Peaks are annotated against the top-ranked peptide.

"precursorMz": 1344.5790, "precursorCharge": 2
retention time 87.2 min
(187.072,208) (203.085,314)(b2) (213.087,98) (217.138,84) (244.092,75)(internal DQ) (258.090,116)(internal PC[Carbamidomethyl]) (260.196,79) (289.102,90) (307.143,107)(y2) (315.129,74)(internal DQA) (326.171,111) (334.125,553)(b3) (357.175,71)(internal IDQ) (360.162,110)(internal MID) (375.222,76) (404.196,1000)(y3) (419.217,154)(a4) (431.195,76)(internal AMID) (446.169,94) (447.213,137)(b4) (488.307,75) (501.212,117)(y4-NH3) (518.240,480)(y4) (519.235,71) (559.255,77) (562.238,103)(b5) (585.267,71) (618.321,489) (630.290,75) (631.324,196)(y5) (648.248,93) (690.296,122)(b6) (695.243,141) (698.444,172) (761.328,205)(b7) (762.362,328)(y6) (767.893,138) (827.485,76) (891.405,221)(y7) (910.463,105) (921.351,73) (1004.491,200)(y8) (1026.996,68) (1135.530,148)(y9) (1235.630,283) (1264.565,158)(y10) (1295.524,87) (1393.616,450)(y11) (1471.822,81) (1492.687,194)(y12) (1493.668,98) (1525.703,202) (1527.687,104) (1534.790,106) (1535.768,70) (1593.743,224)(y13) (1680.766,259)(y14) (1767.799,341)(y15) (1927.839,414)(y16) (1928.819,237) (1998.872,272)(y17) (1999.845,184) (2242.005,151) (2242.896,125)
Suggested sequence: MAMIDQAC[Carbamidomethyl]SSTVEEMLEMLNPC[Carbamidomethyl]K [very high, 99%]
Mods: carbamidomethylation on C8 and carbamidomethylation on C22; Elemental formula: C108H182N28O39S6; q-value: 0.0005; From protein: Uncharacterized protein (PSYICH_LOCUS2983, A0A9P0CMK9); Protein positions: 128-150; Organism: Psylliodes chrysocephalus; Cleavage: one end was not made by the enzyme

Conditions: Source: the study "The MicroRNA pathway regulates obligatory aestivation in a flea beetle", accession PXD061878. Sample species: Psylliodes chrysocephalus. Sample details: material: whole body, adult females (pool of 4). Proteolytic enzyme: trypsin. Setup: Q Exactive, HCD.